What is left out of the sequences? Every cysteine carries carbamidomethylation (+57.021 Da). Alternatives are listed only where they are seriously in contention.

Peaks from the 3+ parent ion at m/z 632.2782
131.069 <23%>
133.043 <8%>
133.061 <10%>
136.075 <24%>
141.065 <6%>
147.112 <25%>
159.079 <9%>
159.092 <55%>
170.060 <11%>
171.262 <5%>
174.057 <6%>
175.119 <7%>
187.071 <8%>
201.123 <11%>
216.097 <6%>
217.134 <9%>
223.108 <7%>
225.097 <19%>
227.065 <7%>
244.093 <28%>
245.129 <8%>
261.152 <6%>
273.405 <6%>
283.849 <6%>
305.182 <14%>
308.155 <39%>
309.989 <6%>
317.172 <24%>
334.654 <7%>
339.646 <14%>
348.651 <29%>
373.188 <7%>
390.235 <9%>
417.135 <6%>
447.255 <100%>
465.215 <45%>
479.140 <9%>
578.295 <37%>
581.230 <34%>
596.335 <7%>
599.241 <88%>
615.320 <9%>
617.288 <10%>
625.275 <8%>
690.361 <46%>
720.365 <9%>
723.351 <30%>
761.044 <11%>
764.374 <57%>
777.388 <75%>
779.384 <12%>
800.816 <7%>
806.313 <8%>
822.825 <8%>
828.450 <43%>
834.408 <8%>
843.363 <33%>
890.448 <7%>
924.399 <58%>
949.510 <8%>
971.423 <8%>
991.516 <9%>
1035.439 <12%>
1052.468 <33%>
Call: SHTGDTPFQCWLCSAK
Confidence: high
Modified residues: only the fixed ones; Monoisotopic mass: 1893.8138 Da; Precursor mass error: -0.5 ppm; Explained intensity: 47%; Bond coverage: 10 of 15; Source protein: Zinc finger protein 64 (ZFP64, Q9NTW7); Protein positions: 407-422; Precursor neutral mass: 1893.813 Da
Annotated peaks:
131.069 <23%> = none
133.043 <8%> = immonium C(cam)
133.061 <10%> = none
136.075 <24%> = none
141.065 <6%> = none
147.112 <25%> = y1
159.079 <9%> = none
159.092 <55%> = immonium W
170.060 <11%> = none
171.262 <5%> = none
174.057 <6%> = none
175.119 <7%> = none
187.071 <8%> = none
201.123 <11%> = y2-NH3
216.097 <6%> = none
217.134 <9%> = internal PF-CO
223.108 <7%> = none
225.097 <19%> = b2
227.065 <7%> = none
244.093 <28%> = none
245.129 <8%> = internal PF
261.152 <6%> = none
273.405 <6%> = none
283.849 <6%> = none
305.182 <14%> = y3
308.155 <39%> = none
309.989 <6%> = none
317.172 <24%> = none
334.654 <7%> = none
339.646 <14%> = b7-H2O^2
348.651 <29%> = b7^2
373.188 <7%> = internal PFQ
390.235 <9%> = none
417.135 <6%> = none
447.255 <100%> = none
465.215 <45%> = y4
479.140 <9%> = none
578.295 <37%> = y5
581.230 <34%> = b6-H2O
596.335 <7%> = none
599.241 <88%> = b6
615.320 <9%> = none
617.288 <10%> = none
625.275 <8%> = none
690.361 <46%> = none
720.365 <9%> = none
723.351 <30%> = none
761.044 <11%> = none
764.374 <57%> = y6
777.388 <75%> = none
779.384 <12%> = none
800.816 <7%> = none
806.313 <8%> = none
822.825 <8%> = none
828.450 <43%> = none
834.408 <8%> = none
843.363 <33%> = b8
890.448 <7%> = none
924.399 <58%> = y7
949.510 <8%> = none
971.423 <8%> = b9
991.516 <9%> = none
1035.439 <12%> = y8-NH3
1052.468 <33%> = y8

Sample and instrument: The sample is from Homo sapiens. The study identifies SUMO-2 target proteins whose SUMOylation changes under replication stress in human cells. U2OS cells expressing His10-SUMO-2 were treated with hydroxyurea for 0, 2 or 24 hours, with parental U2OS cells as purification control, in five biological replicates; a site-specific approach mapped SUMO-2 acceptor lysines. Experimental condition: strain: U2OS; treatment: untreated; time: 0 h; extract: His10-SUMO-2 conjugate purification (denaturing). Digestion of the proteins employed trypsin. Fragment ions were generated by HCD.